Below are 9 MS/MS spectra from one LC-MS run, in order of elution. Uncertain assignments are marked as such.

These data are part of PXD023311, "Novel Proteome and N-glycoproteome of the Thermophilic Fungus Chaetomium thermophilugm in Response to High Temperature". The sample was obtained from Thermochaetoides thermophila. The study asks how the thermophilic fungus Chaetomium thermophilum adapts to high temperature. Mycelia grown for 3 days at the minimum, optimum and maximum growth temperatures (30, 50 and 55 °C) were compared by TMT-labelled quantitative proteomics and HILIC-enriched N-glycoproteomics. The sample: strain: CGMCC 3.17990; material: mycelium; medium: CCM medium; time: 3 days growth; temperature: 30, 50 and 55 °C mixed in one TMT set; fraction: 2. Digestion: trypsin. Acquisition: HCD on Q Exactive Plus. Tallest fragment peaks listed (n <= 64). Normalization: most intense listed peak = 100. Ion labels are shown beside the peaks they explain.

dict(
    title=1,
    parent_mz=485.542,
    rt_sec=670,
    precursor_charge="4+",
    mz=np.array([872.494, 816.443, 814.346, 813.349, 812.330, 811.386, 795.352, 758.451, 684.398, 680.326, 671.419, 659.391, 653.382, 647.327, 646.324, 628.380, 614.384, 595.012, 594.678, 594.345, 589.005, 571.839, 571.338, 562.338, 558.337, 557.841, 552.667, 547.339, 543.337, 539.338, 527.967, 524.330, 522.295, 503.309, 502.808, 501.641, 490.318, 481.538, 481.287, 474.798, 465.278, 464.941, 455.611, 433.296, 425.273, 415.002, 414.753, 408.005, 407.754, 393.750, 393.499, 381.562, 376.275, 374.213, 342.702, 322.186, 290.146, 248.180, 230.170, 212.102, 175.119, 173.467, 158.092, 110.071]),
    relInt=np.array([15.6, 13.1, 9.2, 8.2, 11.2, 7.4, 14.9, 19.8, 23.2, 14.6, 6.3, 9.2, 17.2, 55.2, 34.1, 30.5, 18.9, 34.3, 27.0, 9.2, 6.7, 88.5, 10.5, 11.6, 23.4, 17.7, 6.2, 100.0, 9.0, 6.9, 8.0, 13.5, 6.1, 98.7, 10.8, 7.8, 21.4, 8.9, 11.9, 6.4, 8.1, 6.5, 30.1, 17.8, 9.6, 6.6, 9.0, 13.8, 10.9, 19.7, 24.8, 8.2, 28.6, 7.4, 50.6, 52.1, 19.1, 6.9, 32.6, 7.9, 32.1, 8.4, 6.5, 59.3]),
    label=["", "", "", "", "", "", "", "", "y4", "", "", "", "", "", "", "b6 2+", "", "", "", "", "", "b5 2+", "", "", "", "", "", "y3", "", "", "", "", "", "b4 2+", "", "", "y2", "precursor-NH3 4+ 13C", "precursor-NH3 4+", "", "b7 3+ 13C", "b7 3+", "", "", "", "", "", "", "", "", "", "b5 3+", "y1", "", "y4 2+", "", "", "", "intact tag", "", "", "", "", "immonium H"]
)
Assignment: (tmt)-K(tmt)FVD(cam)HLHGNK(tmt) (confidence 0.35) or (tmt)-K(tmt)FVDH(cam)LHGNK(tmt) (confidence 0.35)
The site of the modification is ambiguous.

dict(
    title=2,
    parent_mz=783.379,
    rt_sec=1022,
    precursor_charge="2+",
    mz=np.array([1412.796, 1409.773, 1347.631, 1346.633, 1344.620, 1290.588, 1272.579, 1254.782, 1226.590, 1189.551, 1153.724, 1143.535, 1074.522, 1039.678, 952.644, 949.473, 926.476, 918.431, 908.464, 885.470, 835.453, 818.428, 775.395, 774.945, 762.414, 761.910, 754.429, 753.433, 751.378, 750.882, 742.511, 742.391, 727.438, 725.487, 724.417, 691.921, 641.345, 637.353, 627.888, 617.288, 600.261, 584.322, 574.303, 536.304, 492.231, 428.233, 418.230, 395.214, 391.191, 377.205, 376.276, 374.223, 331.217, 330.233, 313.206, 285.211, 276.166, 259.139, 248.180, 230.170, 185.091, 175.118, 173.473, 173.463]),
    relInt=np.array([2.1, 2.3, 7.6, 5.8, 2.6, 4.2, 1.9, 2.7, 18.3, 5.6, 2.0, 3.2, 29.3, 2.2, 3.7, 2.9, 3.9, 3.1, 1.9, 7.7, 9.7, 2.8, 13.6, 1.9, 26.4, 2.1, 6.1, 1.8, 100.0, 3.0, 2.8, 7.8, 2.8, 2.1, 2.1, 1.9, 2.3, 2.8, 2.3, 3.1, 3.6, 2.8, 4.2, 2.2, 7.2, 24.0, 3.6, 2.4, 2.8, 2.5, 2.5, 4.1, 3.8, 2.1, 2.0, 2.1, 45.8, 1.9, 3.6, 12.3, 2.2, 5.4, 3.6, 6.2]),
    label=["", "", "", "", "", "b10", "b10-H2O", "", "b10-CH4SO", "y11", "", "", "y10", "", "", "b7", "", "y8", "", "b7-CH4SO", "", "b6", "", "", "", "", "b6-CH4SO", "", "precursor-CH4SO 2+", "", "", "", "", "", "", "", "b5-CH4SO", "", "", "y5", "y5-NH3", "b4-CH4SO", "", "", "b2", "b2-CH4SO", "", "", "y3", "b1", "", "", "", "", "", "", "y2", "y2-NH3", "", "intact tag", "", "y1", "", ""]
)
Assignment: (tmt)-M(ox)N(deam)GVGIMPEDTR (confidence 0.99)

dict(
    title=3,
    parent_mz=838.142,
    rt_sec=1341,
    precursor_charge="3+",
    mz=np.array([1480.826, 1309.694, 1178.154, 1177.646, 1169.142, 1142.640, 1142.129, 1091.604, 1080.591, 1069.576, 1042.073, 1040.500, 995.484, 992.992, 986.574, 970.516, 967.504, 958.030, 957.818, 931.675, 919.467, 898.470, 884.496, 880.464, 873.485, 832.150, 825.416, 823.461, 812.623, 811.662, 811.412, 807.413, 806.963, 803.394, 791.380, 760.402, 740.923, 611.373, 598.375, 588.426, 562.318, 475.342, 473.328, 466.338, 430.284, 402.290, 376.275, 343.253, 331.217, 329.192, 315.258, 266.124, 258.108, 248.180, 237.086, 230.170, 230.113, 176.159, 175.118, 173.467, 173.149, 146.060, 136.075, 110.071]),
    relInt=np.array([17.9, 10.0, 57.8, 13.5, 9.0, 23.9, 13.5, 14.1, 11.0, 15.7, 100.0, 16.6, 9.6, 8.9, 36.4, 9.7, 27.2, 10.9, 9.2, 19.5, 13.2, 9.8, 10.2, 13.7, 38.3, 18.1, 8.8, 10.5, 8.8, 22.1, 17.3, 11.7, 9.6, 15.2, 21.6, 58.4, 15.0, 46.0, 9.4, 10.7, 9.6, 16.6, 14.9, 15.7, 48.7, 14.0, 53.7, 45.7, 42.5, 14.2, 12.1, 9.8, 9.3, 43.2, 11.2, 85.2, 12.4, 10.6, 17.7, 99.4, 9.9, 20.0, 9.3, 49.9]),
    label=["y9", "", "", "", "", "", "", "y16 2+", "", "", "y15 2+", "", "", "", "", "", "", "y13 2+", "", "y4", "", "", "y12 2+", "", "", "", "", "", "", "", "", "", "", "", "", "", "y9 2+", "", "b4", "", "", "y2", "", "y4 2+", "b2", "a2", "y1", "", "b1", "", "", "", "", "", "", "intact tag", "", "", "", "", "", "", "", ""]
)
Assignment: (tmt)-TVPAFSTVPGEEDK(tmt)VVK(tmt) and a sodium ion in place of a proton (+21.982 Da), position not fixed by the fragments (confidence 0.90)

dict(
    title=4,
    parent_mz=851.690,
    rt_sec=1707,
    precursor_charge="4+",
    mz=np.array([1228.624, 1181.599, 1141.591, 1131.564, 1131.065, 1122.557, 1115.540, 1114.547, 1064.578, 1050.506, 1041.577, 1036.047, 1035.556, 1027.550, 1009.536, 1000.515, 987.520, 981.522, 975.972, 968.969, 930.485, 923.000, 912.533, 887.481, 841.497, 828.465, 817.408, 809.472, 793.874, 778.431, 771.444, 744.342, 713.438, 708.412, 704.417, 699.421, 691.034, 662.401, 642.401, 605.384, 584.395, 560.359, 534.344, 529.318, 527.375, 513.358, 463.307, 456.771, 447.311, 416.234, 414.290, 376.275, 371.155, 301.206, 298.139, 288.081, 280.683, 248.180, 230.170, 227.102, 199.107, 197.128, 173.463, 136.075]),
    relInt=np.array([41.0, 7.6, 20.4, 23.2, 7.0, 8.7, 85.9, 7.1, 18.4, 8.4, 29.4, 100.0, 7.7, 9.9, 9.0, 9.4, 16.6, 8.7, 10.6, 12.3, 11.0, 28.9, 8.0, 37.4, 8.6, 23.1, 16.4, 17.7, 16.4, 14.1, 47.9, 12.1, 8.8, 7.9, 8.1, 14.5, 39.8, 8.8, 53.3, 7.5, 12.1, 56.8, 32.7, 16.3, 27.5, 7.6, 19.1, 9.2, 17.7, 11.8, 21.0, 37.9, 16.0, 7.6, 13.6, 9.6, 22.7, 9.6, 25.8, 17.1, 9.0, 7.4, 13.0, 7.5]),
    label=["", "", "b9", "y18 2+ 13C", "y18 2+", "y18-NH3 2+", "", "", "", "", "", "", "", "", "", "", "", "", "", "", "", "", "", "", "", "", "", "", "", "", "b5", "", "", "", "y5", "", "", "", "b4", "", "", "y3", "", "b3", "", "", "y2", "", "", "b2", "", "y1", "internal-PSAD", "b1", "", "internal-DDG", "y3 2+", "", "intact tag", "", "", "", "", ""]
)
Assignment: (tmt)-ADIIEPSADPTLMLVREEEEDDGSPSK(tmt) picked at isotope +2 (confidence 0.90)

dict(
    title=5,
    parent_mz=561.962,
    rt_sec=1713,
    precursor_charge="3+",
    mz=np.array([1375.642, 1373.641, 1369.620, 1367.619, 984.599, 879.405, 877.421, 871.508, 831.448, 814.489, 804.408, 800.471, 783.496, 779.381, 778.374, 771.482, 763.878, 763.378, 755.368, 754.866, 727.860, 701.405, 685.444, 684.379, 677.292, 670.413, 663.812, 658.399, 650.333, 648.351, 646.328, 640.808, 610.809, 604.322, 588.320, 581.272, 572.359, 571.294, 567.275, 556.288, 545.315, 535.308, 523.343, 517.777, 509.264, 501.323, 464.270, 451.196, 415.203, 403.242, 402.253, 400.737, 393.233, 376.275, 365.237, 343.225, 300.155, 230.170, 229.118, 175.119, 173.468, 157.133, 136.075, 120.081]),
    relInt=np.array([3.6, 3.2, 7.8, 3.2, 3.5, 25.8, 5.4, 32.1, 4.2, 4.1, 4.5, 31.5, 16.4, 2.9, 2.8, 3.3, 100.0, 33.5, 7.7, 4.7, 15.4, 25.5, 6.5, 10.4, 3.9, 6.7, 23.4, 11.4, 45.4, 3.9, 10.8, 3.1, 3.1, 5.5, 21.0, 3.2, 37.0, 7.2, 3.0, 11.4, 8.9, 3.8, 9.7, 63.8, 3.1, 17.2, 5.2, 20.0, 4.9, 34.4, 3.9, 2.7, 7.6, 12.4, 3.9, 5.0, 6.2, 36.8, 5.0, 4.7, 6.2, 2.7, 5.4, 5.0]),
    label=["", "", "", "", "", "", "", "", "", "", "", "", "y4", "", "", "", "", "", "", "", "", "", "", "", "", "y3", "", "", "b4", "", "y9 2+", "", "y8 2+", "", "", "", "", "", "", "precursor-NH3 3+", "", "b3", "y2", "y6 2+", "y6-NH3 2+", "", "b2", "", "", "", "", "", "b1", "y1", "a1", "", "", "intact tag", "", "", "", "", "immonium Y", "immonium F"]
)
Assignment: (tmt)-YAADNDLFFK(tmt) plus a sodium ion in place of a proton (+21.982 Da), site not determined (confidence 0.90)

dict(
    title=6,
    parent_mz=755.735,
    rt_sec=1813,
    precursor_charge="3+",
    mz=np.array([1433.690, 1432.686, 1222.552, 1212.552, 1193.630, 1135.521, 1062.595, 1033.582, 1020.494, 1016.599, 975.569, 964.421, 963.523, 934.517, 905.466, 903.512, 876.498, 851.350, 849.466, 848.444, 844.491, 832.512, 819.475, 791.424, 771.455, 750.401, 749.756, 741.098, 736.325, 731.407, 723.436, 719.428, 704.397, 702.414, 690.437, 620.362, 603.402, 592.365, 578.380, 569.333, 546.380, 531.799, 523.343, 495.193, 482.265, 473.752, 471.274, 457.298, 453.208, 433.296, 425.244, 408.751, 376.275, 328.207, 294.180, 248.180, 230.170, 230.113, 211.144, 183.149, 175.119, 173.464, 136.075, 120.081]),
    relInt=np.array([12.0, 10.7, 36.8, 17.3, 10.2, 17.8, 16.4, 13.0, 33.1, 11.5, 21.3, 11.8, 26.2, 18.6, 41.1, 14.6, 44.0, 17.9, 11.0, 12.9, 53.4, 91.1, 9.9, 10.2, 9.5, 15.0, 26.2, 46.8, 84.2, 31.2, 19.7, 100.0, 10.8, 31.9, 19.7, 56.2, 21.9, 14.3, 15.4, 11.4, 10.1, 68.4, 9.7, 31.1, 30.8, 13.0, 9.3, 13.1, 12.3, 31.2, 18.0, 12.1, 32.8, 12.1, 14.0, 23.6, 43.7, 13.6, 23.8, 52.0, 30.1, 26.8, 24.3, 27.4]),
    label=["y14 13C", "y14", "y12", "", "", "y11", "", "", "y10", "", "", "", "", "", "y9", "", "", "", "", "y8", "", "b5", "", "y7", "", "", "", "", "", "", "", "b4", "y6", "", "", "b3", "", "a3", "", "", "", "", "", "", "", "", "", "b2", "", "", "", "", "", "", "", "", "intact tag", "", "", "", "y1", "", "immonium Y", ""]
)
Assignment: (tmt)-LNYVIPISDN(deam)GGSSSELIR picked at isotope +1 (confidence 0.90)

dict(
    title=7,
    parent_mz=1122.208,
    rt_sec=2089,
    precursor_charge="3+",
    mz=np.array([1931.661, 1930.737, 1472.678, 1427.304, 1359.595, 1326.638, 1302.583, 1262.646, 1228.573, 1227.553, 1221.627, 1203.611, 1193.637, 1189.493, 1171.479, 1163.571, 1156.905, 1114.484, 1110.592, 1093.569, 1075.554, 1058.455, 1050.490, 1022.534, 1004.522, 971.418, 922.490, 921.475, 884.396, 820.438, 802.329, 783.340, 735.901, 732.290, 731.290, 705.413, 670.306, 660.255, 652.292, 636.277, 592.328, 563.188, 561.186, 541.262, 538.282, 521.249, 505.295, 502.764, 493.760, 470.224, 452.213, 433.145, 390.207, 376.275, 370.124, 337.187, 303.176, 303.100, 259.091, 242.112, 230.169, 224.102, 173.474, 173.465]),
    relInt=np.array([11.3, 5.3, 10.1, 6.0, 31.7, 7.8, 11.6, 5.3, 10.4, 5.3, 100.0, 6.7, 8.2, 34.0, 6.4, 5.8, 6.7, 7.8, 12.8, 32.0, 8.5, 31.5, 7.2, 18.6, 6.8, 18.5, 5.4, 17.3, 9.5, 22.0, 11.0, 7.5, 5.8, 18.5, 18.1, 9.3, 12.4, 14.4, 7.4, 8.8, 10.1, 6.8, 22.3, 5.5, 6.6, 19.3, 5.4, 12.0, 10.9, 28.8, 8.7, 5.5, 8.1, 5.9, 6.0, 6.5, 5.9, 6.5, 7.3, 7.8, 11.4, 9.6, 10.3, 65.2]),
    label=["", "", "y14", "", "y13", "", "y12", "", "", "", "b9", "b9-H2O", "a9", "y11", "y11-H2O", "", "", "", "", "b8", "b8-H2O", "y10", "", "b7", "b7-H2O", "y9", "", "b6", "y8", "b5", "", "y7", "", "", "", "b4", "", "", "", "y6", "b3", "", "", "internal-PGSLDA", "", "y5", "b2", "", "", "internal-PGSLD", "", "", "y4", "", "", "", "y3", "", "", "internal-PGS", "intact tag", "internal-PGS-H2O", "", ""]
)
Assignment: (tmt)-FQSLDTTAQPGSLDAELGIMSSTFDMSGAR picked at isotope +2 (confidence 0.99)

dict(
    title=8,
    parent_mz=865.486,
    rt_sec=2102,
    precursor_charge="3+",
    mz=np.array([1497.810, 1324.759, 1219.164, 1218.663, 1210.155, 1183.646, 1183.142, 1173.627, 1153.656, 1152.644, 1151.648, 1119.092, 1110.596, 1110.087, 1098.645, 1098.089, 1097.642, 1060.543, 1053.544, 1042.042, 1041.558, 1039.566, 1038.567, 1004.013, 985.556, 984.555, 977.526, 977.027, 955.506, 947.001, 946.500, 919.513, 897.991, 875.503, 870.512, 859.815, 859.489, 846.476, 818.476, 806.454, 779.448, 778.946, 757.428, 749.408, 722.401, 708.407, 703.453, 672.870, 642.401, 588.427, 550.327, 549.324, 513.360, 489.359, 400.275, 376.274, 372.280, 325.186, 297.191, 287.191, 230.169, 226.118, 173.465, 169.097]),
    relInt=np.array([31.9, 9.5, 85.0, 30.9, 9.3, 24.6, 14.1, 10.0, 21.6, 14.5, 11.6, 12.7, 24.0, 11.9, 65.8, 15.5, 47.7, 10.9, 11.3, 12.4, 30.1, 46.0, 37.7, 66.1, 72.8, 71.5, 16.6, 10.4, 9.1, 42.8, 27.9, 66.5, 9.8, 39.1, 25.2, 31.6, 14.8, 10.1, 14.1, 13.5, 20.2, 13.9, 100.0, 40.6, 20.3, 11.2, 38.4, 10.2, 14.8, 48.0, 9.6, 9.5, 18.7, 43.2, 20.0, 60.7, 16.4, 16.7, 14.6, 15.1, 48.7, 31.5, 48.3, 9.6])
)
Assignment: unknown

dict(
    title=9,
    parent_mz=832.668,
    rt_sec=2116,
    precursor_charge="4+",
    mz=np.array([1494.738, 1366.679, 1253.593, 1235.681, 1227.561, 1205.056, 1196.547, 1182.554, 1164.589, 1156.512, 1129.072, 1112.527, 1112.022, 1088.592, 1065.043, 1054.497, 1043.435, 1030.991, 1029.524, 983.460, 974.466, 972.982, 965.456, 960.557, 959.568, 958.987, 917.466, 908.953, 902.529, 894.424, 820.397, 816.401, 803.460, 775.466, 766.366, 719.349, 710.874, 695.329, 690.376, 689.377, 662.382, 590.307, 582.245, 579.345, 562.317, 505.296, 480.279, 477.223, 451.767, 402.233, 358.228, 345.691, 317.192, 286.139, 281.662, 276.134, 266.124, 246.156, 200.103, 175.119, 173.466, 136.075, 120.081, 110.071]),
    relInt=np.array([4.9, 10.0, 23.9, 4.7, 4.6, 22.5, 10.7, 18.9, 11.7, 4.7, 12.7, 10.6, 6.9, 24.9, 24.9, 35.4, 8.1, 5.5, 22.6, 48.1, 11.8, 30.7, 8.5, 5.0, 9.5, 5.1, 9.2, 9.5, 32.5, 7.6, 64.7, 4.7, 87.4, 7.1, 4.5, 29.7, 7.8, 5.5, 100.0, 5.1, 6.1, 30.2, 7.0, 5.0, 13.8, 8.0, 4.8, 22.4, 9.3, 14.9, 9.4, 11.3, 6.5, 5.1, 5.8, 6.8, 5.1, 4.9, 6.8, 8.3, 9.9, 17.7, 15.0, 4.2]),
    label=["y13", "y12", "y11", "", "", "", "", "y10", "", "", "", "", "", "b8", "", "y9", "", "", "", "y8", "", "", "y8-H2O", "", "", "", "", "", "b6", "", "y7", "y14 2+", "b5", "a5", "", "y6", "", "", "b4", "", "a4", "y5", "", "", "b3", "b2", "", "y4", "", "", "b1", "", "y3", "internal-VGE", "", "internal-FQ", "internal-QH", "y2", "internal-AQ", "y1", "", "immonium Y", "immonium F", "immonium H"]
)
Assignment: (tmt)-QFGQLVGEFQGM(ox)QHQIAQAYTEIC(cam)AAR picked at isotope +1 (confidence 0.90)